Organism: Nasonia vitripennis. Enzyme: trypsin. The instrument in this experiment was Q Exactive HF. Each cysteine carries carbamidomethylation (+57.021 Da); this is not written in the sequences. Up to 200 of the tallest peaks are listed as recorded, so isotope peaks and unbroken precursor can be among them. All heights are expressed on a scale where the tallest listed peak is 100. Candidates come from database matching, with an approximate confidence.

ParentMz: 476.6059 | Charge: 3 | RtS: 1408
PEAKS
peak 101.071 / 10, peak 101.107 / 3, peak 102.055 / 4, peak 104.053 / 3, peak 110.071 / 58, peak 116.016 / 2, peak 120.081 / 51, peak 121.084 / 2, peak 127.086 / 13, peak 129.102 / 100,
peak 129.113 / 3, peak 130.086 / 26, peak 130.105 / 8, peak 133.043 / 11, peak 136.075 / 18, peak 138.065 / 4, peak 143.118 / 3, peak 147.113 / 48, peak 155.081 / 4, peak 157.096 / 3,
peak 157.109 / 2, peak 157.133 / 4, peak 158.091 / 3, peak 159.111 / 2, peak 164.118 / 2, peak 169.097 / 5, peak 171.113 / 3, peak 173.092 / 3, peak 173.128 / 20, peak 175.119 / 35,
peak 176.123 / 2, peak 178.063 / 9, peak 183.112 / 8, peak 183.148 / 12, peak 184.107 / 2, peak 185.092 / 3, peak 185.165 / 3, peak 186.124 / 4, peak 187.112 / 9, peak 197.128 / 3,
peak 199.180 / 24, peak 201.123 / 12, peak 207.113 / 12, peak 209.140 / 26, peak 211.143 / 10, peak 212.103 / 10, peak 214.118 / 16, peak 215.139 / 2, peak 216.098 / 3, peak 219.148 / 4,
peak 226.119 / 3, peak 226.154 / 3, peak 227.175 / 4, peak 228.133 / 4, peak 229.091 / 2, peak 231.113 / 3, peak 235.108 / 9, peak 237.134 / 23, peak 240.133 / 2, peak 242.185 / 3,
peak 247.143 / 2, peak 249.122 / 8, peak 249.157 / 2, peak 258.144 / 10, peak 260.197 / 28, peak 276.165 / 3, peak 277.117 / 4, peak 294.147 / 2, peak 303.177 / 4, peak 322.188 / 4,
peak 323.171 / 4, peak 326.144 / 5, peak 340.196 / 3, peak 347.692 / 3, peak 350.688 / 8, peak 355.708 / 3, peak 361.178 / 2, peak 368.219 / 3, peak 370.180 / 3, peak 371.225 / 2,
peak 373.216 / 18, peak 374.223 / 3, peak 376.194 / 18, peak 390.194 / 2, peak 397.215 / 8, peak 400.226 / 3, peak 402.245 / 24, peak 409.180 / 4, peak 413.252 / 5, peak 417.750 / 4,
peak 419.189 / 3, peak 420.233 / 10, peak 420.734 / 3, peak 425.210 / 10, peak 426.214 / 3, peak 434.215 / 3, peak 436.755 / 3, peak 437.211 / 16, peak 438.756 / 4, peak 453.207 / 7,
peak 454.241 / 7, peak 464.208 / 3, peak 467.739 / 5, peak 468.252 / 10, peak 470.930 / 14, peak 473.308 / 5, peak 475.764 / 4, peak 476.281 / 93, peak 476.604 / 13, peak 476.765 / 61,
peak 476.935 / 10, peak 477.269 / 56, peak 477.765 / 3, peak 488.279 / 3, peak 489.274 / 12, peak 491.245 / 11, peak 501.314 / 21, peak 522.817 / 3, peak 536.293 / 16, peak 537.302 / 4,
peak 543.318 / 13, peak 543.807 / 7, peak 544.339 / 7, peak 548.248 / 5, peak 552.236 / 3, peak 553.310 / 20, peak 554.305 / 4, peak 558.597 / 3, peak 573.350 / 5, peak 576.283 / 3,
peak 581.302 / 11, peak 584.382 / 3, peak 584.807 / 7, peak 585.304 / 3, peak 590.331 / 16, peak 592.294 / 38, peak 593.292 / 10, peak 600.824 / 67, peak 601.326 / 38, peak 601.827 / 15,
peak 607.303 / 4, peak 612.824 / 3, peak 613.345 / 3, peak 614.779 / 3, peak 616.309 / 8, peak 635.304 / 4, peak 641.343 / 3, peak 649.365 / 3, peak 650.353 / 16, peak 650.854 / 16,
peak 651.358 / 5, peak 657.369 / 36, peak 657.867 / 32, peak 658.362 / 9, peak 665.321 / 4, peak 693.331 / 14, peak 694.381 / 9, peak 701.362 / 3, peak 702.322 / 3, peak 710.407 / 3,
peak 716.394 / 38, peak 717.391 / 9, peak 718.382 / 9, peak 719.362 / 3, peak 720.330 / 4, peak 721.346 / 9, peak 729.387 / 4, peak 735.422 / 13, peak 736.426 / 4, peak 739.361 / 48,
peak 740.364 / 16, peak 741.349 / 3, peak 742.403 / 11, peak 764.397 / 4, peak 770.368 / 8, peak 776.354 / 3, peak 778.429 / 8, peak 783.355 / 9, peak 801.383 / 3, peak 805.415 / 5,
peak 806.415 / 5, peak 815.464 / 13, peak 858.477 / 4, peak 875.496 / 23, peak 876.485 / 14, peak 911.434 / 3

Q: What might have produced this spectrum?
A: KPNNVPNKFEIK (very strong, 99%)

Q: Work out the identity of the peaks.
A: a1 at 101.11, imm(E) at 102.06, imm(F) at 120.08, imm(F) M+1 at 121.08, y1-H2O at 129.10, y1-NH3 at 130.09, y1-H2O M+1 at 130.11, y1 at 147.11, b2 at 226.15, y2-H2O at 242.19, y2 at 260.20, b3-H2O at 322.19, b3-NH3 at 323.17, b3 at 340.20, y3-H2O at 371.23, b4-NH3 at 437.21, b4 at 454.24, precursor-NH3^3+ at 470.93, precursor^3+ at 476.60, precursor^3+ M+1 at 476.94, y9-NH3^2+ at 536.29, b5 at 553.31, b10^2+ at 584.81, b10^2+ M+1 at 585.30, b11^2+ at 641.34, b6 at 650.35, b6 M+1 at 651.36, b7 at 764.40, y7-NH3 at 858.48, y7 at 875.50
Likely interfering peptide: FSQTIGGSR, charge 2, m/z 476.75; its peaks: y1 at 175.12, b2 at 235.11, y4 at 376.19, y5 at 489.27, y7 at 718.38, y8 at 805.42